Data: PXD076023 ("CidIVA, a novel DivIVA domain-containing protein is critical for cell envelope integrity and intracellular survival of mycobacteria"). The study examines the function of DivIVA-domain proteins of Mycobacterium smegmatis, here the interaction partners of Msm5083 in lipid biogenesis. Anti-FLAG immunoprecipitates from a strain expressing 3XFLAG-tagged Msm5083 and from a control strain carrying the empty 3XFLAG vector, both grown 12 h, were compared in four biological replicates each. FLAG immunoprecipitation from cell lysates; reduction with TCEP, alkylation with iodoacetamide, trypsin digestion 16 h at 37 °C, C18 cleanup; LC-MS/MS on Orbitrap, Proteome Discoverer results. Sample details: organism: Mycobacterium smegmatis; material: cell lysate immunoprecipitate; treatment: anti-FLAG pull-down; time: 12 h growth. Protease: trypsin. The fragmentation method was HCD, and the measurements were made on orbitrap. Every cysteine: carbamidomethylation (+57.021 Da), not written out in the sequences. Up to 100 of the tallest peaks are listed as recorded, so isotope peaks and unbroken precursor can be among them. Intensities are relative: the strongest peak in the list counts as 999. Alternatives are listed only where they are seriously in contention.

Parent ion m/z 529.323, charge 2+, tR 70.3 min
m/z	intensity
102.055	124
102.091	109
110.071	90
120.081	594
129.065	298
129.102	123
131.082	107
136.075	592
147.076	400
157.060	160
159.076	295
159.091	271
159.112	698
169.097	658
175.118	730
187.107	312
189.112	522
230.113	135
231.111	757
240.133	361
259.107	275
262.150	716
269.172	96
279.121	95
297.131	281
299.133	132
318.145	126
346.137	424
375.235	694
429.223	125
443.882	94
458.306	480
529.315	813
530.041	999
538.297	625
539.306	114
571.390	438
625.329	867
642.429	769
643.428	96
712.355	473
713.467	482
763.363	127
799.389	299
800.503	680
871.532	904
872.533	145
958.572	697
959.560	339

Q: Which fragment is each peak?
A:
m/z 175.118: y1
m/z 458.306: y4
m/z 571.390: y5
m/z 642.429: y6
m/z 713.467: y7
m/z 800.503: y8
m/z 871.532: y9
m/z 958.572: y10
m/z 187.107: b2
m/z 169.097: b2-H2O
m/z 240.133: b3-H2O
m/z 159.112: a2
m/z 131.082: SA-CO internal
m/z 159.076: SA internal
m/z 230.113: ASA internal
m/z 643.428: y6 M+1
m/z 872.533: y9 M+1

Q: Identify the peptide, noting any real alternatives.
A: {"VSASAALGLLR": "high"}

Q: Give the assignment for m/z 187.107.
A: m/z 187.107 is identified as b2, representing the first 2 residues (VS), charge 1+.